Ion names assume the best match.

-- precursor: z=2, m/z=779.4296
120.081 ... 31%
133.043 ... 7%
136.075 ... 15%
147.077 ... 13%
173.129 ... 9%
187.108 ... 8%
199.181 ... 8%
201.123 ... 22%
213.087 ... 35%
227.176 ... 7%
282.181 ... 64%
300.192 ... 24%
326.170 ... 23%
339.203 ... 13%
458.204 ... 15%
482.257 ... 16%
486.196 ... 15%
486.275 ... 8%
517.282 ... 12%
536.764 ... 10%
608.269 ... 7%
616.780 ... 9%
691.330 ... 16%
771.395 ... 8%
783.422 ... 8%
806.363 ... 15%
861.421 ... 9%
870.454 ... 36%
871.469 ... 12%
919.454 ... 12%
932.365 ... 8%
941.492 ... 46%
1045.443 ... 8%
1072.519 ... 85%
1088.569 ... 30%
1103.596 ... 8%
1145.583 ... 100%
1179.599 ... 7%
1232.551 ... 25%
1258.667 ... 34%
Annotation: {"y4": 482.26, "y7": 783.42, "y8": 870.45, "y9": 941.49, "y10": 1088.57, "y11": 1145.58, "y12": 1258.67, "b2": 201.12, "b3": 300.19, "b3-H2O": 282.18, "a2": 173.13, "int(SV)": 187.11, "imm F": 120.08, "imm Y": 136.08}
Peptide call: LSVLGFASTSITAYK
Estimated confidence: 0.99
Modifications: none; Theoretical neutral mass: 1556.8450 Da; Precursor mass error: -0.2 ppm; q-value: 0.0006; Species: Rattus norvegicus; Precursor neutral mass: 1556.845 Da; Order taken from the database: L1-S2, T9-I11, T12-K15

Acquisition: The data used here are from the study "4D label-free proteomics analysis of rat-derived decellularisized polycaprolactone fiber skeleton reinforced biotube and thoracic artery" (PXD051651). The sample analysed here came from Rattus norvegicus. enzyme=trypsin. Setup: Orbitrap Fusion, HCD.